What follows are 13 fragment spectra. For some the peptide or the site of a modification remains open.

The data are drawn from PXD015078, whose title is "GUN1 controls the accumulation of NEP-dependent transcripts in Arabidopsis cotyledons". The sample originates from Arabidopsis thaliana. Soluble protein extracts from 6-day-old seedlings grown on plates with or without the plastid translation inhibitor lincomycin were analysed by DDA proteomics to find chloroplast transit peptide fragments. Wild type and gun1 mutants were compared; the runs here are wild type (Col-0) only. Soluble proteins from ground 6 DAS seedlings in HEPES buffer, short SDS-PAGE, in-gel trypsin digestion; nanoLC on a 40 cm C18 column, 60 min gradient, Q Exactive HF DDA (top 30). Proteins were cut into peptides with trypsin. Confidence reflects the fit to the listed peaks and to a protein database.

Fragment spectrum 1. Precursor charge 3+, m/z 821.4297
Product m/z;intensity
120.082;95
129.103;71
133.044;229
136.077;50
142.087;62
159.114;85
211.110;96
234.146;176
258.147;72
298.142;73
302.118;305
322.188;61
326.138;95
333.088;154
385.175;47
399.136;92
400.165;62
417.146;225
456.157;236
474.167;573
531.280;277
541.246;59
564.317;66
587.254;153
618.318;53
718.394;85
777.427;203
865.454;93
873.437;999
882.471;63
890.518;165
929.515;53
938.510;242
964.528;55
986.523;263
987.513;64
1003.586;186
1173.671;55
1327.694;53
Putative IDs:
- [+27.9949]-IC[+57.0215]DGILNVLEAHLIPSASPAESK, probability 40%
Peak labels: 234.146 -> y2 | 531.280 -> y5 | 618.318 -> y6 | 873.437 -> y9 | 986.523 -> y10 | 938.510 -> y18^2 | 142.087 -> b1 | 302.118 -> b2 | 417.146 -> b3 | 474.167 -> b4 | 587.254 -> b5 | 129.103 -> y1-H2O | 929.515 -> y18-H2O^2 | 399.136 -> b3-H2O | 456.157 -> b4-H2O | 298.142 -> int(PAE) | 322.188 -> int(AHL) | 333.088 -> int(C[+57.0215]DG) | 385.175 -> int(SPAE) | 133.044 -> C(cam) immonium

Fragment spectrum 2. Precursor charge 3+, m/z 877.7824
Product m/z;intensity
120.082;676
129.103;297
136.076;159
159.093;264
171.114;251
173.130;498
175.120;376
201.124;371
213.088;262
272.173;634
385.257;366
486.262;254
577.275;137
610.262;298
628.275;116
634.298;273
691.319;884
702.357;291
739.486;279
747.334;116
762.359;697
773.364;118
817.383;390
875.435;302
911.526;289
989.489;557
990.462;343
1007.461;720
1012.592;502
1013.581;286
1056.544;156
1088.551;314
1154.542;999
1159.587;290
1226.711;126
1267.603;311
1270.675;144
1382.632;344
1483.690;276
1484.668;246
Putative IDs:
- TVSC[+57.0215]ADILTIAAQQAVNLAGGPSW[+31.9898]R, probability 40%
Peak labels: 175.120 -> y1 | 577.275 -> y4 | 634.298 -> y5 | 691.319 -> y6 | 762.359 -> y7 | 875.435 -> y8 | 989.489 -> y9 | 1088.551 -> y10 | 1159.587 -> y11 | 201.124 -> b2 | 747.334 -> b7 | 1056.544 -> b10-H2O | 173.130 -> a2 | 159.093 -> W immonium

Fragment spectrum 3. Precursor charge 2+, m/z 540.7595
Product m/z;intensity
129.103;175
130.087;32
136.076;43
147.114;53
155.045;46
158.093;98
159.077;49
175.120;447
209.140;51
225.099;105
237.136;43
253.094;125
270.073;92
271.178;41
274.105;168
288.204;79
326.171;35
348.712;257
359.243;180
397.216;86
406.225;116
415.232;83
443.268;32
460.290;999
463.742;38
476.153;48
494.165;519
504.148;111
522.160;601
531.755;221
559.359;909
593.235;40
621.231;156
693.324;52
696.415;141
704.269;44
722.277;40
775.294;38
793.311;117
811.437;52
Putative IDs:
- GN[-17.0265]DDHVTAIR, probability 75%
Peak labels: 175.120 -> y1 | 288.204 -> y2 | 359.243 -> y3 | 460.290 -> y4 | 559.359 -> y5 | 696.415 -> y6 | 348.712 -> y6^2 | 811.437 -> y7 | 406.225 -> y7^2 | 463.742 -> y8^2 | 155.045 -> b2 | 270.073 -> b3 | 522.160 -> b5 | 621.231 -> b6 | 722.277 -> b7 | 793.311 -> b8 | 158.093 -> y1-NH3 | 271.178 -> y2-NH3 | 443.268 -> y4-NH3 | 397.216 -> y7-H2O^2 | 504.148 -> b5-H2O | 704.269 -> b7-H2O | 775.294 -> b8-H2O | 494.165 -> a5 | 593.235 -> a6 | 531.755 -> parent-H2O^2 | 209.140 -> int(HV-CO) | 225.099 -> int(DH-CO) | 237.136 -> int(HV) | 253.094 -> int(DH)

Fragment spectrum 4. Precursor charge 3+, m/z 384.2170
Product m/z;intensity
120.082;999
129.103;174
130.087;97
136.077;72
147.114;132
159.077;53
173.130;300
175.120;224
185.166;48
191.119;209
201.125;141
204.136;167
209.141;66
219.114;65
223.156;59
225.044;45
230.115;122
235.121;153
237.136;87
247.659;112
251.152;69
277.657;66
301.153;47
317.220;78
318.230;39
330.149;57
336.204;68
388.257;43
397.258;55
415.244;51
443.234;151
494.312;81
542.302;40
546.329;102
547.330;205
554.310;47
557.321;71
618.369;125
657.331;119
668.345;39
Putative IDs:
- M[+15.9949]VTIVD[-18.0106]PHIK, probability 60%
- M[+15.9949]VT[-18.0106]IVDPHIK, probability 25%
The peaks do not settle the modification site.
Peak labels for the first candidate: 147.114 -> y1 | 397.258 -> y3 | 494.312 -> y4 | 247.659 -> y4^2 | 657.331 -> b6 | 129.103 -> y1-H2O | 130.087 -> y1-NH3 | 330.149 -> b3-H2O | 443.234 -> b4-H2O | 542.302 -> b5-H2O

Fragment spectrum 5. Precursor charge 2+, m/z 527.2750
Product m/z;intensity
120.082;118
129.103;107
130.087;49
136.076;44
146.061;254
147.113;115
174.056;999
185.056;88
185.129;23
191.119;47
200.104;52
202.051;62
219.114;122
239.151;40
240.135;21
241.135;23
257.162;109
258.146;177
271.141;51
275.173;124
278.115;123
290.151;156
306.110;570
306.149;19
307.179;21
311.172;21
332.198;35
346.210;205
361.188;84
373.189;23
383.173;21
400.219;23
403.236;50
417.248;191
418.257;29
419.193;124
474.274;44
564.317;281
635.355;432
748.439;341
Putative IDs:
- SW[+31.9898]LAFAAQK, probability 90%
Mods: dioxidation on W2 | Precursor mass error: +6.0 ppm
Peak labels: 147.113 -> y1 | 275.173 -> y2 | 346.210 -> y3 | 417.248 -> y4 | 564.317 -> y5 | 635.355 -> y6 | 748.439 -> y7 | 306.110 -> b2 | 419.193 -> b3 | 129.103 -> y1-H2O | 130.087 -> y1-NH3 | 257.162 -> y2-H2O | 258.146 -> y2-NH3 | 400.219 -> y4-NH3 | 278.115 -> a2 | 185.129 -> int(LA) | 191.119 -> int(AF-CO) | 200.104 -> int(AQ) | 219.114 -> int(AF) | 271.141 -> int(AAQ) | 290.151 -> int(AFA) | 332.198 -> int(LAF) | 361.188 -> int(AFAA) | 403.236 -> int(LAFA) | 120.082 -> F immonium

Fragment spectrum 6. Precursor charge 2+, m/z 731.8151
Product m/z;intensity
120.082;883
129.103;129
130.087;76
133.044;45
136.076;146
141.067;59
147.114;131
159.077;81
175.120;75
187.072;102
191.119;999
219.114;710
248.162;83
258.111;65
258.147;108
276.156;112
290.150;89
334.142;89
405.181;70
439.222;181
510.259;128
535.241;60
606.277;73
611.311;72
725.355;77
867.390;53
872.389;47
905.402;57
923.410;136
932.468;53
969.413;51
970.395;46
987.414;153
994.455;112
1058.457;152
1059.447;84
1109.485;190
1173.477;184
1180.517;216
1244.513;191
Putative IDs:
- AFADAS[+27.9949]M[+15.9949]NTAYEK, probability 90%
Mods: formylation on S6 and oxidation on M7 | Precursor mass error: +5.1 ppm | Protein match: Cytosolic isocitrate dehydrogenase [NADP] (CICDH, Q9SRZ6) | Position in protein: 191-203
Peak labels: 147.114 -> y1 | 276.156 -> y2 | 439.222 -> y3 | 510.259 -> y4 | 611.311 -> y5 | 725.355 -> y6 | 872.389 -> y7 | 987.414 -> y8 | 1058.457 -> y9 | 1173.477 -> y10 | 1244.513 -> y11 | 219.114 -> b2 | 290.150 -> b3 | 405.181 -> b4 | 129.103 -> y1-H2O | 130.087 -> y1-NH3 | 258.147 -> y2-H2O | 969.413 -> y8-H2O | 970.395 -> y8-NH3 | 994.455 -> y9-CH4SO | 1109.485 -> y10-CH4SO | 1180.517 -> y11-CH4SO | 191.119 -> a2 | 159.077 -> int(AD-CO) | 187.072 -> int(AD) | 258.111 -> int(ADA) | 334.142 -> int(FAD) | 120.082 -> F immonium | 136.076 -> Y immonium

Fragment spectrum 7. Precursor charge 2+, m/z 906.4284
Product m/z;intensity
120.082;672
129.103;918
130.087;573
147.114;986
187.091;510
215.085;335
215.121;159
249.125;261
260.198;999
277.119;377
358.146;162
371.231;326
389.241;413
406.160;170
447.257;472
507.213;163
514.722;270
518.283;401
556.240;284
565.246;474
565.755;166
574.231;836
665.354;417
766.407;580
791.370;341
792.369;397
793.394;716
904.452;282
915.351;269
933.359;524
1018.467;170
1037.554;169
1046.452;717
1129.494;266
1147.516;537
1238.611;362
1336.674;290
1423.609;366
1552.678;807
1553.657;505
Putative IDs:
- M[+15.9949]ID[-18.0106]TDNSGTITFEELK, probability 70%
- M[+15.9949]IDTD[-18.0106]NSGTITFEELK, probability 10%
- M[+15.9949]IDT[-18.0106]DNSGTITFEELK, probability 5%
The peaks do not settle the modification site.
Peak labels for the first candidate: 147.114 -> y1 | 260.198 -> y2 | 389.241 -> y3 | 518.283 -> y4 | 665.354 -> y5 | 766.407 -> y6 | 1037.554 -> y9 | 1238.611 -> y11 | 358.146 -> b3 | 933.359 -> b9 | 1046.452 -> b10 | 1147.516 -> b11 | 1423.609 -> b13 | 1552.678 -> b14 | 129.103 -> y1-H2O | 130.087 -> y1-NH3 | 371.231 -> y3-H2O | 915.351 -> b9-H2O | 1129.494 -> b11-H2O | 249.125 -> int(TF) | 277.119 -> int(FE) | 406.160 -> int(FEE) | 507.213 -> int(TFEE) | 120.082 -> F immonium

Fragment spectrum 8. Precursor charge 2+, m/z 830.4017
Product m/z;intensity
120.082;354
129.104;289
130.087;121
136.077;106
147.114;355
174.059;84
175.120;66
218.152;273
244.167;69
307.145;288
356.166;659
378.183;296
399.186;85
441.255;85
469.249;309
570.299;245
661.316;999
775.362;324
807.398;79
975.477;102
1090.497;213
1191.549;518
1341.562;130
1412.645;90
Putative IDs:
- C[+39.9949]VLITDSLNPWAC[+57.0215]K, probability 70%
Peak labels: 147.114 -> y1 | 307.145 -> y2 | 378.183 -> y3 | 661.316 -> y5 | 775.362 -> y6 | 975.477 -> y8 | 1090.497 -> y9 | 1191.549 -> y10 | 356.166 -> b3 | 469.249 -> b4 | 570.299 -> b5 | 129.104 -> y1-H2O | 130.087 -> y1-NH3 | 441.255 -> a4

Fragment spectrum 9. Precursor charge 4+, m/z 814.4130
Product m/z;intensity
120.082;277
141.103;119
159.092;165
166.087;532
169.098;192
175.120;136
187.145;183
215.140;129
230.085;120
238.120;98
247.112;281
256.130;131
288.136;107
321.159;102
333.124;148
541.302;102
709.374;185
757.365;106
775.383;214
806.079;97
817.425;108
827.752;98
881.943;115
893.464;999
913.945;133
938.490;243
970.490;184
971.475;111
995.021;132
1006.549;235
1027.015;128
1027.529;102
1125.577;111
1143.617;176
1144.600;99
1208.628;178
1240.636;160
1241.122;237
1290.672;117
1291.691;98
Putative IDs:
- VM[+15.9949]QTWLPASTALLEM[+31.9898]MIFHLPSPHTAQR, probability 20%
- VM[+15.9949]QTWLPASTALLEMM[+31.9898]IFHLPSPHTAQR, probability 15%
The peaks do not settle the modification site.
Peak labels for the first candidate: 175.120 -> y1 | 709.374 -> y6 | 893.464 -> y8 | 1006.549 -> y9 | 1143.617 -> y10 | 1290.672 -> y11 | 913.945 -> y15^2 | 970.490 -> y16^2 | 1027.015 -> y17^2 | 1240.636 -> y22^2 | 247.112 -> b2 | 775.383 -> b6 | 1027.529 -> b27^3 | 1125.577 -> y10-H2O | 757.365 -> b6-H2O | 141.103 -> int(PA-CO) | 169.098 -> int(PA) | 238.120 -> int(PAS-H2O) | 256.130 -> int(PAS) | 288.136 -> int(TW) | 541.302 -> int(PASTAL) | 120.082 -> F immonium | 159.092 -> W immonium

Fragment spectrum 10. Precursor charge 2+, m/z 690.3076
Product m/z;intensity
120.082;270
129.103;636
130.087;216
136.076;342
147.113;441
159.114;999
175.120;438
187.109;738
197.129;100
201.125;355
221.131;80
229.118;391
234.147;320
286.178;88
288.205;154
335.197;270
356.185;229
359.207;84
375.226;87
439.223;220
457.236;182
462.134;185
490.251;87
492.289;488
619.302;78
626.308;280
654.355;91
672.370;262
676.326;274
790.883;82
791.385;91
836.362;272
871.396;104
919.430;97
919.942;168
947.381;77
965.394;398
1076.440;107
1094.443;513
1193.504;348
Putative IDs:
- SVVEEC[+57.0215]GEDIS[+27.9949]K, probability 55%
Peak labels: 147.113 -> y1 | 375.226 -> y3 | 490.251 -> y4 | 619.302 -> y5 | 676.326 -> y6 | 836.362 -> y7 | 965.394 -> y8 | 1094.443 -> y9 | 1193.504 -> y10 | 187.109 -> b2 | 286.178 -> b3 | 129.103 -> y1-H2O | 130.087 -> y1-NH3 | 947.381 -> y8-H2O | 1076.440 -> y9-H2O | 159.114 -> a2 | 201.125 -> int(VE-CO) | 229.118 -> int(VE) | 457.236 -> int(VVEE) | 462.134 -> int(C[+57.0215]GED)

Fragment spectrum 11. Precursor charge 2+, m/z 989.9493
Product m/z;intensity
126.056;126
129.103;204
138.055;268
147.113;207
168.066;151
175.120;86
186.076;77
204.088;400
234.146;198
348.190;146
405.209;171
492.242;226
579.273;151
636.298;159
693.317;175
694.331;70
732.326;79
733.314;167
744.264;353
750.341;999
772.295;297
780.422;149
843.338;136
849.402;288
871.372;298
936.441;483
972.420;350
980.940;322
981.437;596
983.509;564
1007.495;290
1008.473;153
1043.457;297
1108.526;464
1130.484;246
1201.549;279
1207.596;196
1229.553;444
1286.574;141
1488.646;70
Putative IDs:
- M[+15.9949]VGE[-18.0106]NNEVTASVGGGSSGNSK, probability 45%
- M[+15.9949]VGENNE[-18.0106]VTASVGGGSSGNSK, probability 45%
The peaks do not settle the modification site.
Peak labels for the first candidate: 147.113 -> y1 | 234.146 -> y2 | 348.190 -> y3 | 405.209 -> y4 | 492.242 -> y5 | 579.273 -> y6 | 636.298 -> y7 | 693.317 -> y8 | 750.341 -> y9 | 849.402 -> y10 | 936.441 -> y11 | 1108.526 -> y13 | 1207.596 -> y14 | 772.295 -> b7 | 871.372 -> b8 | 972.420 -> b9 | 1043.457 -> b10 | 1130.484 -> b11 | 1229.553 -> b12 | 1286.574 -> b13 | 129.103 -> y1-H2O | 732.326 -> y9-H2O | 733.314 -> y9-NH3 | 1201.549 -> a12 | 980.940 -> parent-H2O^2 | 981.437 -> parent-NH3^2

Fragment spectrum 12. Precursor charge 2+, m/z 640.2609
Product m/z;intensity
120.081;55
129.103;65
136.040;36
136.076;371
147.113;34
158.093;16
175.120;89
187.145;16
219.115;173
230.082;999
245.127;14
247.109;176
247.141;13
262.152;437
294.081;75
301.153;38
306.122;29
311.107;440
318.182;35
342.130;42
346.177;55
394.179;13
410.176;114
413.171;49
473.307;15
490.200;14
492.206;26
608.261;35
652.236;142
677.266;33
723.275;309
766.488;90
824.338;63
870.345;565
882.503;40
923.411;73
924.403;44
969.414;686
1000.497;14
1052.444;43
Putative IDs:
- YM[+15.9949]VFAC[+57.0215]S[+27.9949]DSR, probability 90%
Mods: oxidation on M2, carbamidomethylation on C6 and formylation on S7 | Precursor mass error: +4.9 ppm
Peak labels: 175.120 -> y1 | 262.152 -> y2 | 492.206 -> y4 | 652.236 -> y5 | 723.275 -> y6 | 870.345 -> y7 | 969.414 -> y8 | 311.107 -> b2 | 410.176 -> b3 | 158.093 -> y1-NH3 | 245.127 -> y2-NH3 | 1052.444 -> y9-CH4SO | 247.109 -> b2-CH4SO | 346.177 -> b3-CH4SO | 608.261 -> parent-CH4SO^2 | 219.115 -> int(FA) | 318.182 -> int(VFA) | 394.179 -> int(M[+15.9949]VF) | 120.081 -> F immonium | 136.076 -> Y immonium

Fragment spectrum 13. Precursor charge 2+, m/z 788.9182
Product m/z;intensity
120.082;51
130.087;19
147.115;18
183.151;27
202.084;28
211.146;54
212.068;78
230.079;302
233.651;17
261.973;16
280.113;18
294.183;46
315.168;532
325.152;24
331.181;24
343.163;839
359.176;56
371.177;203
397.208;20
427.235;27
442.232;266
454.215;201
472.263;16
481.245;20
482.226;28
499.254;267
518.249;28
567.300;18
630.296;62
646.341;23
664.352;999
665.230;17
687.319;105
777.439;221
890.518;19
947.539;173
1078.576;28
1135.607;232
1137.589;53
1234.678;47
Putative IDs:
- [+27.9949]-SNLVGMGIIPLC[+57.0215]FK, probability 80%
- S[+27.9949]NLVGMGIIPLC[+57.0215]FK, probability 5%
The peaks do not settle the modification site.
Peak labels for the first candidate: 147.115 -> y1 | 294.183 -> y2 | 454.215 -> y3 | 567.300 -> y4 | 664.352 -> y5 | 777.439 -> y6 | 890.518 -> y7 | 947.539 -> y8 | 1078.576 -> y9 | 1135.607 -> y10 | 1234.678 -> y11 | 230.079 -> b2 | 343.163 -> b3 | 442.232 -> b4 | 499.254 -> b5 | 630.296 -> b6 | 687.319 -> b7 | 130.087 -> y1-NH3 | 212.068 -> b2-H2O | 325.152 -> b3-H2O | 481.245 -> b5-H2O | 482.226 -> b5-NH3 | 202.084 -> a2 | 315.168 -> a3 | 183.151 -> int(IP-CO) | 211.146 -> int(IP) | 359.176 -> int(GMGI) | 371.177 -> int(PLC[+57.0215]) | 518.249 -> int(PLC[+57.0215]F) | 120.082 -> F immonium